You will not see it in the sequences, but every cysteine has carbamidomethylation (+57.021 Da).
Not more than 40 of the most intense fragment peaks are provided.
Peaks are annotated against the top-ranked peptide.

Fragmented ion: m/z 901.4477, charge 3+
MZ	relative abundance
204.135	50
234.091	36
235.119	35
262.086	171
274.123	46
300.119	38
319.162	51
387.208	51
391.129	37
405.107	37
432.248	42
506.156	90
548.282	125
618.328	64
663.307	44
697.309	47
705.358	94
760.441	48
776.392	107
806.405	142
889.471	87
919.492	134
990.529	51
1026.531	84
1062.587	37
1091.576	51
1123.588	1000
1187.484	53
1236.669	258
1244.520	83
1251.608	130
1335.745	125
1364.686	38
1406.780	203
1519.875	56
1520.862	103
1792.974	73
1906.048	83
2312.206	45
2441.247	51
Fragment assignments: {"a2": 234.091, "internal PH": 235.119, "b2": 262.086, "internal LC": 274.123, "internal LCI": 387.208, "b3": 391.129, "internal CED": 405.107, "b4": 506.156, "y6": 548.282, "y7": 663.307, "y15 2+": 760.441, "y8": 776.392, "y9": 889.471, "y10": 1026.531, "y11": 1123.588, "y12": 1236.669, "y13": 1335.745, "y14": 1406.780, "y15": 1519.875, "y17": 1792.974, "y18": 1906.048, "y21": 2312.206, "y22": 2441.247}
First choice: TCEDYQLCIIAVLPHILDTGASGR
Reliability: very high
Close rivals: n/a
Chemical formula: C116H188N32O38S2
Precursor error: +0.3 ppm
Share of listed intensity explained: 71%
Cleavages seen: 15 of 23
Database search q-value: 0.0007
Protein match: Protein disulfide-isomerase A6 (pdia6, Q803F3)
Location: 290-313
Species: Danio rerio
Observed mass: 2701.321 Da
Residues whose order the peaks leave open: T1-C2, Y5-Q6, C8-I9, T19-R24

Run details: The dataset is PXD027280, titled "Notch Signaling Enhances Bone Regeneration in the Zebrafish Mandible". Taxon: Danio rerio. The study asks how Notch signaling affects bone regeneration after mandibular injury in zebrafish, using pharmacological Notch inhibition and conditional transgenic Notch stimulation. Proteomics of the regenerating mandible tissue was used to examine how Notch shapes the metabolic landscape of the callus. Sample details: material: regenerating mandible tissue. The digesting enzyme was trypsin. The peptides were measured on Q Exactive HF. Peaks come from MaxQuant's processed lists, in which most multiply charged fragments are given as 1+.